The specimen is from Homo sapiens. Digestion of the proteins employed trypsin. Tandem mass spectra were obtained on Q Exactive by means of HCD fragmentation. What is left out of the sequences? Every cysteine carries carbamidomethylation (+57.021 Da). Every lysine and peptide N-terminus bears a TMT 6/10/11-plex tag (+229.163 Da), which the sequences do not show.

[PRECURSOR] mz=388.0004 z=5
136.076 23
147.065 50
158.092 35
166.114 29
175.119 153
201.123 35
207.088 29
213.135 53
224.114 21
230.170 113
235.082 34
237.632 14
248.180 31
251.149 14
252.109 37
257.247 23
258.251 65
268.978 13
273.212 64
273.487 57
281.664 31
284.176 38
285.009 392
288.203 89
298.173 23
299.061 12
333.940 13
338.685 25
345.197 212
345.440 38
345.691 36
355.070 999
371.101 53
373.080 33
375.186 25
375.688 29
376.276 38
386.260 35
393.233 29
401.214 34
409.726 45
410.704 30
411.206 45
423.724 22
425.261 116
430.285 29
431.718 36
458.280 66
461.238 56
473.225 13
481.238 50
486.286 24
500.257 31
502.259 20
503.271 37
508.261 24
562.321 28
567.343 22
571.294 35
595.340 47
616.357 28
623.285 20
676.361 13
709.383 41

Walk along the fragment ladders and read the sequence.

The precursor m/z of 388.0004 at charge 5+ translates to a neutral mass of 1934.966 Da.

We read the y series from the C-terminus, starting from water plus a proton (19.018):
y1 175.119: +156.101 = R
y2 288.203: +113.084 = L/I
y3 425.261: +137.058 = H
y4 562.321: +137.060 = H
y5 676.361: +114.040 = N
MH+ minus the last y ion: 1259.61 = a gap, left open

Start at 1.007 (a proton) and follow the b series from the N-terminus:
b1 345.197: +344.190 = D with the terminal +229.16
b2 458.280: +113.083 = L/I
b3 595.340: +137.060 = H
b4 709.383: +114.043 = N

Across the two ladders, b 709.383 to the complement of y 676.361: 551.24 = a gap, left open

From these steps alone: DLHN<551.24>NHHLR. Any L could be I.

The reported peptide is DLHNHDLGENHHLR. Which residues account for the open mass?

- HDLGE: calculated 551.234, observed 551.24
Its calculated mass is 1934.966 Da, and the precursor gives 1934.966.

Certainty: almost certain, 99%
Identified fragments: 345.20 (b1), 175.12 (y1), 425.26 (y3), 230.17 (tag ion), 288.20 (y2), 458.28 (b2), 213.14 (y3(2+)), 481.24 (b6(2+)), 595.34 (b3), 709.38 (b4), 431.72 (y7(2+)), 158.09 (y1-NH3), 281.66 (y4(2+)), 430.29 (a2), 562.32 (y4), 338.69 (y5(2+)), 298.17 (b3(2+)), 567.34 (a3), 423.72 (b5(2+)), 676.36 (y5)